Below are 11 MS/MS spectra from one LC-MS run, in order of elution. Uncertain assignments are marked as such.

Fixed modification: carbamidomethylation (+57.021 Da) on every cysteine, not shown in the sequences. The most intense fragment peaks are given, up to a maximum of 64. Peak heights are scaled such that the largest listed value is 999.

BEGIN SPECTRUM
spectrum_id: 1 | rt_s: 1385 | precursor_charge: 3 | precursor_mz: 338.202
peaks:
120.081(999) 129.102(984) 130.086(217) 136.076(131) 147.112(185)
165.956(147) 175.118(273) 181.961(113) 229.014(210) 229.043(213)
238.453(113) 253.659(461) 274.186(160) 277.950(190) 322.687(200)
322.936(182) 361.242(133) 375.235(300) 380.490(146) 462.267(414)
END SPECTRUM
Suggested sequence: KKFFSTVR (0.98)
Theoretical neutral mass: 1011.5866 Da | Bonds covered: 5 of 7 | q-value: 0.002 | Source protein: (E3-independent) E2 ubiquitin-conjugating enzyme (UBE2O, Q9C0C9) | Residues: 952-959 | Order taken from the database: none
Fragment ions: {"120.081": "immonium F", "129.102": "b2 2+", "462.267": "y4", "375.235": "y3", "175.118": "y1", "274.186": "y2"}

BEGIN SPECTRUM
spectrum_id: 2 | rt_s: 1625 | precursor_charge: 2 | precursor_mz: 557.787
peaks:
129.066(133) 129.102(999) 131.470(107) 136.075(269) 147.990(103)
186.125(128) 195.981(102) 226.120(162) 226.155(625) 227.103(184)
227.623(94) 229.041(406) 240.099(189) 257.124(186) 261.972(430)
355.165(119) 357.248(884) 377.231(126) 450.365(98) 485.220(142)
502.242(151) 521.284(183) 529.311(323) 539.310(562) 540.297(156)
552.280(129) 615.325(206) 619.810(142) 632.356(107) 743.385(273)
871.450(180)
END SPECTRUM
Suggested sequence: KQMNLQQQP (0.90)
Theoretical neutral mass: 1113.5601 Da | Bonds covered: 4 of 8 | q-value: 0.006 | Order taken from the database: K1-N4, Q8-P9
Fragment ions: {"743.385": "b6", "615.325": "b5", "227.103": "y2-NH3", "871.450": "b7", "226.120": "y2-H2O", "502.242": "b4", "485.220": "b4-NH3", "355.165": "y3-NH3"}

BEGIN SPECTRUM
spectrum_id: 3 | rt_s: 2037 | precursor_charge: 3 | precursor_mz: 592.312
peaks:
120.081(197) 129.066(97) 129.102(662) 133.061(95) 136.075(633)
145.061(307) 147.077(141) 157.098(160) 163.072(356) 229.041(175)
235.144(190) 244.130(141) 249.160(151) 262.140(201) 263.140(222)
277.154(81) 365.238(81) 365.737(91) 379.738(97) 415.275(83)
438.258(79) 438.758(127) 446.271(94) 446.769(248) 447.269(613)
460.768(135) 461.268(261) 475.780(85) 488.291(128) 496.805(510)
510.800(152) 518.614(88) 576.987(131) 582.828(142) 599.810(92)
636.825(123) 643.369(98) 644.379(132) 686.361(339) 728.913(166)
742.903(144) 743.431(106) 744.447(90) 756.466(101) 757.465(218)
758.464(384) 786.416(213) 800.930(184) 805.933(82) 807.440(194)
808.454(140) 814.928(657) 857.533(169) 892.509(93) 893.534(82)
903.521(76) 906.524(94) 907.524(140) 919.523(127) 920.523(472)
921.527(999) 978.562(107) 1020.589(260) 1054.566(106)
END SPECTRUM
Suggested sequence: KISRDADCRAVVISGAG (0.90)
Theoretical neutral mass: 1773.9156 Da | Bonds covered: 5 of 16 | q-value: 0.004 | Source protein: Delta(3,5)-Delta(2,4)-dienoyl-CoA isomerase, mitochondrial (ECH1, Q13011) | Residues: 95-111 | Order taken from the database: K1-D7, C8-V11, S14-G15, A16-G17
Fragment ions: {"814.928": "b15 2+", "686.361": "b12 2+", "786.416": "b7", "742.903": "b13 2+", "147.077": "y2", "636.825": "b11 2+", "129.066": "y2-H2O", "805.933": "b15-H2O 2+"}

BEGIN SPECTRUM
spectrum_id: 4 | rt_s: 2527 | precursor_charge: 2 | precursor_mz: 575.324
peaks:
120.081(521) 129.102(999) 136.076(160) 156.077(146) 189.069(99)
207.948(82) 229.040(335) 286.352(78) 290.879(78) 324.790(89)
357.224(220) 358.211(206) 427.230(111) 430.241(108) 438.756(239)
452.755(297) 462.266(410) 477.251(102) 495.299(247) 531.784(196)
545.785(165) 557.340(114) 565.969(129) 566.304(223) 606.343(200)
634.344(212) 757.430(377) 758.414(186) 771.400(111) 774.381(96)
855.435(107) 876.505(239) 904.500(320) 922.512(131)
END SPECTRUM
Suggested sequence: not identified

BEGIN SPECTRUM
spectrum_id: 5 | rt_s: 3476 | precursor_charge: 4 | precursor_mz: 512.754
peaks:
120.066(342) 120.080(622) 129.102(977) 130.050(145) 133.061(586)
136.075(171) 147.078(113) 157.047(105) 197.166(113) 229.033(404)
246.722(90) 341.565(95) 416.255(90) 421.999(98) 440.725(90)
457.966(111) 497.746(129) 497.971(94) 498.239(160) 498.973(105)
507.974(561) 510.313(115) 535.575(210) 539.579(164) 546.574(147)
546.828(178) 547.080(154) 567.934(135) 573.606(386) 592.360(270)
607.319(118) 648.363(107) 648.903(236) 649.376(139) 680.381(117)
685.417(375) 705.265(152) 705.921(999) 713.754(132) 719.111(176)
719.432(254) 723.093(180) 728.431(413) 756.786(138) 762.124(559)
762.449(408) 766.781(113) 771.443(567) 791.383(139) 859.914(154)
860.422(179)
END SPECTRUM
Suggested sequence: unknown

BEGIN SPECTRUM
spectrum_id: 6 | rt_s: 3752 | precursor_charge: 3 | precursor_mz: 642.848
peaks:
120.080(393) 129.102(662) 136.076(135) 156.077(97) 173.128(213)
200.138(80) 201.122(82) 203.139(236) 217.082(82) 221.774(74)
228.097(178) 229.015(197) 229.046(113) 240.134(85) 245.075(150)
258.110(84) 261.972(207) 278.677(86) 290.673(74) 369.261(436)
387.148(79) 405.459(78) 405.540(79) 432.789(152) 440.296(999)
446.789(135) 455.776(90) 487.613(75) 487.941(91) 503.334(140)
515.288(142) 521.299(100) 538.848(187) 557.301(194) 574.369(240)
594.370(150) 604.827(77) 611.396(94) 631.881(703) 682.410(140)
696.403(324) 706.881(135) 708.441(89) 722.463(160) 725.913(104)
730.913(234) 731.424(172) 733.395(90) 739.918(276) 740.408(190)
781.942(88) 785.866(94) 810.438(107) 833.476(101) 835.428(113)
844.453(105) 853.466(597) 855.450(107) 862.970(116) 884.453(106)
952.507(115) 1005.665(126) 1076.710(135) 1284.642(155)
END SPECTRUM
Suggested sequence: no reliable match

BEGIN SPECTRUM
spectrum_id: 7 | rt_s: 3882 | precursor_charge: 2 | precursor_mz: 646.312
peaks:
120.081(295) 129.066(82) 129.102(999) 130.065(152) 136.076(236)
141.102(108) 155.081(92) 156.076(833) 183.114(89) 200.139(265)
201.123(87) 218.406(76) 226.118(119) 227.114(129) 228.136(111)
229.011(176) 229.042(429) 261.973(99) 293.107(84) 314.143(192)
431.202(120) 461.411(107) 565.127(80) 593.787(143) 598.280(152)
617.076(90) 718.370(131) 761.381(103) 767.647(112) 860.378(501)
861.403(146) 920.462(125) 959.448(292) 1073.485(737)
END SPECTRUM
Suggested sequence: KGEGPEFDVNLS (0.90)
Theoretical neutral mass: 1290.6092 Da | Bonds covered: 5 of 11 | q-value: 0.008 | Source protein: Neuroblast differentiation-associated protein AHNAK (AHNAK, Q09666) | Residues: 1012-1023 | Order taken from the database: K1-E6, F7-D8
Fragment ions: {"1073.485": "b10", "860.378": "b8", "120.081": "immonium F", "959.448": "b9", "598.280": "b6", "593.787": "b11 2+", "201.123": "y2-H2O"}

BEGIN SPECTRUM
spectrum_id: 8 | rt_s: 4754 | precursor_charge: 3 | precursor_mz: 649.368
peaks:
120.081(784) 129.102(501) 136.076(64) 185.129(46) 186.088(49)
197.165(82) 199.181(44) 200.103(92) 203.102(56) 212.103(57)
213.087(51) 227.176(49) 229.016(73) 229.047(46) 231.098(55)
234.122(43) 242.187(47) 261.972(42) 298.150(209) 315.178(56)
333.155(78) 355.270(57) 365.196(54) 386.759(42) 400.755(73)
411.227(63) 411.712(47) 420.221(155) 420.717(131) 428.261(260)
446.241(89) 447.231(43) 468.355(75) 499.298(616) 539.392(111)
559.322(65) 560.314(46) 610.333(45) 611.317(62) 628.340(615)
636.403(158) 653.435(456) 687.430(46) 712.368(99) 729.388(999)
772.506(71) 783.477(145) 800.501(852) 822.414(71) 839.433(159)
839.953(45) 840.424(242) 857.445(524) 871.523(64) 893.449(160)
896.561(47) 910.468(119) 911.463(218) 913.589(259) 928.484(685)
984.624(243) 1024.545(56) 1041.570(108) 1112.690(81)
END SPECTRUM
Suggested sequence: KAQMFAERLAKRNRRA (0.60)
Fragment ions: {"800.501": "y6", "120.081": "immonium F", "984.624": "y8", "783.477": "y6-NH3", "400.755": "y6 2+", "871.523": "y7"}

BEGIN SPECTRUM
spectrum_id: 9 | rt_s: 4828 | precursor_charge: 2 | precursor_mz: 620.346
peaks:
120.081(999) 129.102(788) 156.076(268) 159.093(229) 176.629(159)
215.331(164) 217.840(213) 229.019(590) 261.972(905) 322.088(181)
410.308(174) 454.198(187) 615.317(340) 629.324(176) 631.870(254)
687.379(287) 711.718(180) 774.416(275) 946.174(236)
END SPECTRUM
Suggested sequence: no peptide assigned

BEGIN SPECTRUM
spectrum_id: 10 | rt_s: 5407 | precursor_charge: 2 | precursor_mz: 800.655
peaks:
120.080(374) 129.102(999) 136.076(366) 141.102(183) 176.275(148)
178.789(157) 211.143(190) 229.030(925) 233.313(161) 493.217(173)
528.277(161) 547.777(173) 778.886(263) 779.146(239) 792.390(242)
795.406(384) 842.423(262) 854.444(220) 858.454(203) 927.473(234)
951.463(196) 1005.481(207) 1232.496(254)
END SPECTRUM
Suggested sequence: unassigned

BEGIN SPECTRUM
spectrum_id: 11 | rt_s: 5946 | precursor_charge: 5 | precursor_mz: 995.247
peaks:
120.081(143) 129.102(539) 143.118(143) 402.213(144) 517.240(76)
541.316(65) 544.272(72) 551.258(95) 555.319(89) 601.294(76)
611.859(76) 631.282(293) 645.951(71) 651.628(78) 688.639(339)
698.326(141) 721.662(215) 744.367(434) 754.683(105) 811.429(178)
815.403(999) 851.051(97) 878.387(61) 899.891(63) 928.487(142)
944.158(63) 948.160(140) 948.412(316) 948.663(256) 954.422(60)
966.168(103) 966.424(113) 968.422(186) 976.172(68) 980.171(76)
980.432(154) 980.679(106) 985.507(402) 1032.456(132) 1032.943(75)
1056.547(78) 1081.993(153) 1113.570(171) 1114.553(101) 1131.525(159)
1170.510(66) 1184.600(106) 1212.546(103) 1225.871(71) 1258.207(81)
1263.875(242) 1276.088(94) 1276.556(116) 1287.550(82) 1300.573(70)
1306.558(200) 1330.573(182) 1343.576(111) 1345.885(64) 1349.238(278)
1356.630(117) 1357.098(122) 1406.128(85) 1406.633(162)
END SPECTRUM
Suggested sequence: unassigned

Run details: Biological source: Homo sapiens. 1% sarkosyl extraction of frontal cortex, 100,000g pellet, trypsin or Lys-N digestion, stable isotope labelled standards, label-free LC-MS/MS on Orbitrap. Sample conditions: material: frontal cortex; clinical group: Alzheimer's disease. Digestion enzyme: Lys-N. Peptides were fragmented with HCD and the spectra were recorded on Orbitrap Eclipse.